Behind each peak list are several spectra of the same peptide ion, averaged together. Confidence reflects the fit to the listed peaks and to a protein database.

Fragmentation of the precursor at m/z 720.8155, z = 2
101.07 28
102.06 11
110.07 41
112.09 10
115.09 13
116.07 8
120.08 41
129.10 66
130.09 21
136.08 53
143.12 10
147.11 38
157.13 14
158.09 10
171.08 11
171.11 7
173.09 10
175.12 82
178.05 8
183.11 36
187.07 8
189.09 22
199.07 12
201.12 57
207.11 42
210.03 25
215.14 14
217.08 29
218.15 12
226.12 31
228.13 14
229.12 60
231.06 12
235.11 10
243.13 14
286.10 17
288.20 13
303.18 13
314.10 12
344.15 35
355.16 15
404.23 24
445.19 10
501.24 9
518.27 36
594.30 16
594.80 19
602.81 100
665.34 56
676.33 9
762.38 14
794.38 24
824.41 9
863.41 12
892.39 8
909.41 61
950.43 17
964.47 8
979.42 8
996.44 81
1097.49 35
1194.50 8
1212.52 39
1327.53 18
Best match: LDDTSS(fo)EFNTQR (confidence 98%)
Mods: formylation on S6
Formula: C58H89N17O26
Theoretical neutral mass: 1439.6165 Da
Cleavages seen: 11 of 11
Species: Escherichia coli
Peak assignments:
Q immonium	101.07
E immonium	102.06
R-NH3 immonium	112.09
F immonium	120.08
y1-NH3	158.09
internal TS-H2O	171.08
y1	175.12
internal TS	189.09
internal DT-H2O	199.07
a2	201.12
internal DT	217.08
b2	229.12
internal DD	231.06
y2	303.18
b3	344.15
y3	404.23
b4	445.19
y4-NH3	501.24
y4	518.27
y5	665.34
y6	794.38
y7-NH3	892.39
y7	909.41
y8-NH3	979.42
y8	996.44
y9	1097.49
y10-H2O	1194.50
y10	1212.52
y11	1327.53

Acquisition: Sampled organism(s): Escherichia coli. Dissociation method: HCD.